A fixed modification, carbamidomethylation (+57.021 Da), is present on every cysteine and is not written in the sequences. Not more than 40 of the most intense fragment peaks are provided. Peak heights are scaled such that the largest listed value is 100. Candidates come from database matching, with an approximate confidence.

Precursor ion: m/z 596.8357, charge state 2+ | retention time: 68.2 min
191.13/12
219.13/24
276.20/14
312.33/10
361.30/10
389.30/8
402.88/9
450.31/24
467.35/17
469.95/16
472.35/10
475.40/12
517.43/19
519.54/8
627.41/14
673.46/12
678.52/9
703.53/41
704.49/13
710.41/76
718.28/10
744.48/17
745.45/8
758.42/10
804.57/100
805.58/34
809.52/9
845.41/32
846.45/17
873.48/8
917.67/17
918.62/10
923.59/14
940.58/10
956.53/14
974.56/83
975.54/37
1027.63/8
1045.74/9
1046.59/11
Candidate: M(ox)AGLTLDSLKK
Assignment confidence: very strong
Alternatives: nothing close
Mods: oxidation on M1
Intensity explained: 57%
Backbone bonds with an ion: 7 of 10
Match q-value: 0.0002
Measured neutral mass: 1191.657 Da
Order not shown by the fragments: L6-D7, S8-K10
Ion assignments: 804.57 y7+ | 974.56 y9+ | 703.53 y6+ | 975.54 y9+ 13C | 805.58 y7+ 13C | 219.13 b2+ | 917.67 y8+ | 276.20 b3+ | 704.49 y6+ 13C | 191.13 a2+ | 475.40 y4+ | 1046.59 b10+ | 361.30 a4+ | 472.35 b5-H2O+ | 718.28 b7+ | 1045.74 y10+ | 402.88 y7++ | 389.30 b4+ | 1027.63 y10-H2O+

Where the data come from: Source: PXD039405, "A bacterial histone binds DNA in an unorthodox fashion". Sample conditions: organism: Bdellovibrio bacteriovorus; material: cells; extract: sucrose gradient top fraction (soluble cytosolic proteins); method: LTQ Orbitrap Velos, CID, 120 min stepped gradient. The protease here was trypsin. Fragmentation mode: CID. Fragments were measured at unit resolution, so match them within 0.5 m/z.